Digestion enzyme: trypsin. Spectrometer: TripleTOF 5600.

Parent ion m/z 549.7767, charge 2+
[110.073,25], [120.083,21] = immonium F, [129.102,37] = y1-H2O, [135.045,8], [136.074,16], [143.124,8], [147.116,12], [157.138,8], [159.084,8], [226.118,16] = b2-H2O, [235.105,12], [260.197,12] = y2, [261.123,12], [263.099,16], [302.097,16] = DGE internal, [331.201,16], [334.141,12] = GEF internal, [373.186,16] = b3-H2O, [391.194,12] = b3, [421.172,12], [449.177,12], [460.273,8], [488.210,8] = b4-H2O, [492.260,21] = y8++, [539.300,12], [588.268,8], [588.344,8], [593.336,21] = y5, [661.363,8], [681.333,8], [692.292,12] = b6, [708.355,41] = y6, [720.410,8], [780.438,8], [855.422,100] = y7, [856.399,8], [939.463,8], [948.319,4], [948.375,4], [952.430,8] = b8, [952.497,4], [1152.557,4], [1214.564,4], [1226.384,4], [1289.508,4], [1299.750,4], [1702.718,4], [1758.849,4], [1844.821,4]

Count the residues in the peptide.
9 residues in total.

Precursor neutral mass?
The neutral mass is 1097.539 Da, from (m/z − 1.00728) × 2.

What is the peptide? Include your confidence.
  DKFDGEFLK, 99%

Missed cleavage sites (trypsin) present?
Yes, 1: after K2.

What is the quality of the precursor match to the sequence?
Taking 549.7769 as the calculated m/z, the error equals -0.4 ppm.

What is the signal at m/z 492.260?
m/z: 492.260 | Ion: y8++ | Description: the last 8 residues (KFDGEFLK), charge 2+